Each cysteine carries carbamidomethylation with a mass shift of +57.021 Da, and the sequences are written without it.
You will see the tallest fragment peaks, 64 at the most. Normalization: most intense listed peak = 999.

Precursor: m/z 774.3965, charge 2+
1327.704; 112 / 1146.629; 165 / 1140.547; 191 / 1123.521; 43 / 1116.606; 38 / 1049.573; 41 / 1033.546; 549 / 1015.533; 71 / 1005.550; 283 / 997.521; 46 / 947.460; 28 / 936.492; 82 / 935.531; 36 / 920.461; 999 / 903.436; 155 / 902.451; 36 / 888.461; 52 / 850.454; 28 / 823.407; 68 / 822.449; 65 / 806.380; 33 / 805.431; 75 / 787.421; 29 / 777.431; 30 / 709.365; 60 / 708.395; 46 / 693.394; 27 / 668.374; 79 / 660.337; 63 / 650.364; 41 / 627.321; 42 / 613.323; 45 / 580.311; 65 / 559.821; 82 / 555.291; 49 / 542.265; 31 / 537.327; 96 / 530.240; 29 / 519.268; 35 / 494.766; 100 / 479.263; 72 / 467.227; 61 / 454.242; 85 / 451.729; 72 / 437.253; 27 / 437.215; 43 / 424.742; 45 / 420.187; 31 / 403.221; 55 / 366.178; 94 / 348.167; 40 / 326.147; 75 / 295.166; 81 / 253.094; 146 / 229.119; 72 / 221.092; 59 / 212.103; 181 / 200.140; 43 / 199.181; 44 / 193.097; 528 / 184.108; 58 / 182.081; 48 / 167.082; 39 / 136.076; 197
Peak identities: y1 (182.081), y2 (295.166), y5 (660.337), y9 (1116.606), y11 (1327.704), b2 (221.092), b8 (888.461), b10 (1140.547), b11 2+ (627.321), b10-NH3 (1123.521), a2 (193.097), int PNN (326.147), int IHD (366.178), int PNNK (454.242), int TIHD (467.227), int IHDL (479.263), int PNNKT (555.291), int PNNKTI (668.374), Y immonium (136.076)
Match: GYPNNKTIHDLLY
Est. probability: 0.99
Other contenders: none found
Formula: C71H106N18O21
Precursor mass error: +0.3 ppm
Explained intensity: 31%
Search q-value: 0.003
Species: Caenorhabditis elegans

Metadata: The biological source of the sample is Caenorhabditis elegans. Recorded for this sample: strain: syp-4::ha(ie29); gfp::cosa-1(meIs8); genotype: HA-tagged SYP-4, GFP-tagged COSA-1; material: meiotic nuclei from germline; time: young adult (48 hours after L1); medium: peptone-enriched nematode growth medium with E. coli OP50; treatment: bait: anti-HA antibody (SYP-4::HA); extract: anti-HA immunoprecipitation, in-gel digestion. Peptides were generated by digestion with chymotrypsin.